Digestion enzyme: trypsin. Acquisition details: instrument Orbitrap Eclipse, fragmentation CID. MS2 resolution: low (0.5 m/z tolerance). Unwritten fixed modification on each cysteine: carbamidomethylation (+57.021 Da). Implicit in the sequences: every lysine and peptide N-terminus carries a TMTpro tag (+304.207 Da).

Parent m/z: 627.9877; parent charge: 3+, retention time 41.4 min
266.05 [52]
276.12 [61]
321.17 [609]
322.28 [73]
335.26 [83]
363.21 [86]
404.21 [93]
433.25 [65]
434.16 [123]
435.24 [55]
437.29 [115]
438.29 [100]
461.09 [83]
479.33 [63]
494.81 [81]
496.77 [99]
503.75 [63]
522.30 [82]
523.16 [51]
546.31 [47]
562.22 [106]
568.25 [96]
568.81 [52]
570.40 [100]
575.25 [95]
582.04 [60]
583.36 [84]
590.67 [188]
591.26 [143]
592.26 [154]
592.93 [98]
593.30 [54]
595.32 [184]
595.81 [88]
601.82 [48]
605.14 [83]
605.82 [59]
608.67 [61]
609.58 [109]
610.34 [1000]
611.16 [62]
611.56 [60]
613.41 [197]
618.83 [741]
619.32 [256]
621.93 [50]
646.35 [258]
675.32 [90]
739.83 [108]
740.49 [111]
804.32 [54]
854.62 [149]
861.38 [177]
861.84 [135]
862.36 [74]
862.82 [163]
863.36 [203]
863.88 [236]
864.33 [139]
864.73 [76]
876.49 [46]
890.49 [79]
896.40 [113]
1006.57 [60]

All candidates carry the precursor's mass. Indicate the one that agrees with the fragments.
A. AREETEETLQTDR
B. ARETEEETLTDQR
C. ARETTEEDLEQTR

(C)
Matched b and y ions: 6 for A, 5 for B and 12 for C.

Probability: 99%
Assigned peaks: 276.12 y2 | 404.21 y3 | 496.77 b6++ | 618.83 b8++ | 646.35 y5 | 675.32 b9++ | 739.83 b10++ | 854.62 b12++ | 863.36 b5 | 890.49 y7